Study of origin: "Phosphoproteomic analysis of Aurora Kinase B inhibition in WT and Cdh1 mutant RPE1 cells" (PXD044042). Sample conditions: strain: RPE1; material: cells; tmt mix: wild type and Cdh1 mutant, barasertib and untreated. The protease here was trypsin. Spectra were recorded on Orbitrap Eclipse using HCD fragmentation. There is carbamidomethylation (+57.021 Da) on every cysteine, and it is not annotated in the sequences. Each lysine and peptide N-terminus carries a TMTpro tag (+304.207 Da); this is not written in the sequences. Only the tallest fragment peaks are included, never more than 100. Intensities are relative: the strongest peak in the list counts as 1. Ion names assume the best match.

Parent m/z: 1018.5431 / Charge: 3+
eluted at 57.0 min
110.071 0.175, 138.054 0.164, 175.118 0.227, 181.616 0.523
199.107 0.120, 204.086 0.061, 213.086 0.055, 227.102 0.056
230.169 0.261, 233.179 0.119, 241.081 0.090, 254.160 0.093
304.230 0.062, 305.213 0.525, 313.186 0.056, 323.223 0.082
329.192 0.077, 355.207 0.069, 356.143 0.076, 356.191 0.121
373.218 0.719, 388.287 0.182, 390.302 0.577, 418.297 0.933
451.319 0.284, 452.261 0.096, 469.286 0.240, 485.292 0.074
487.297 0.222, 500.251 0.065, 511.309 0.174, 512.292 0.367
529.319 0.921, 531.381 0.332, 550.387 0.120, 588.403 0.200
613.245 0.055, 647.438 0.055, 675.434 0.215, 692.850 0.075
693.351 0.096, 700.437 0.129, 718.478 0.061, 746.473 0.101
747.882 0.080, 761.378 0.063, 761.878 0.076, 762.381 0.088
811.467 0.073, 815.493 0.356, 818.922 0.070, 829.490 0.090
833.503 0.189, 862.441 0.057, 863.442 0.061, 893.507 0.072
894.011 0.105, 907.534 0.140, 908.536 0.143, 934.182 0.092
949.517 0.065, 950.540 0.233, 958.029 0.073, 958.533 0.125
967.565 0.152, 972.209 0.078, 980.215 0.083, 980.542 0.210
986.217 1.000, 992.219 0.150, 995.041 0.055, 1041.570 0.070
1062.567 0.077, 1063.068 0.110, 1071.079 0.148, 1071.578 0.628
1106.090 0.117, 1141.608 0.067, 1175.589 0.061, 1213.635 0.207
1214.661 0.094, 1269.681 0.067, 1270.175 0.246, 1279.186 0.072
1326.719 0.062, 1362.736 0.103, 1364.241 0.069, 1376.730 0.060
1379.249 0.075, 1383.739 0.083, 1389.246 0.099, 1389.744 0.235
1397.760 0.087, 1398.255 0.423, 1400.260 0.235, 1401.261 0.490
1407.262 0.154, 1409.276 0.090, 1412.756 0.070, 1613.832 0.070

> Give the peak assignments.
418.297 (b1); 529.319 (y4); 373.218 (y3); 390.302 (a1); 305.213 (whole tag); 512.292 (y4-NH3); 815.493 (b6-H3PO4); 531.381 (b2); 950.540 (y8-NH3); 175.118 (y1); 675.434 (b4); 588.403 (b3); 511.309 (y4-H2O); 967.565 (y8); 1071.079 (y15²⁺); 700.437 (y9²⁺); 958.533 (y13²⁺ 13C); 356.191 (y3-NH3); 1063.068 (y15-NH3²⁺ 13C); 894.011 (y12²⁺ 13C); 746.473 (b5); 1062.567 (y15-NH3²⁺); 356.143 (internal PEE); 958.029 (y13²⁺); 893.507 (y12²⁺); 355.207 (y3-H2O); 1269.681 (y20-H3PO4²⁺); 949.517 (y13-NH3²⁺); 718.478 (a5); 647.438 (a4); 613.245 (internal PEEEQ); 995.041 (b13-H3PO4²⁺)

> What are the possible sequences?
ILGSAS[Phospho]PEEEQEKPILDRPTR, 99%

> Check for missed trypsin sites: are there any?
There are none.

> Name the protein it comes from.
SUZ RNA-binding domain-containing (SZRD1, Q7Z422), residues 102 to 122.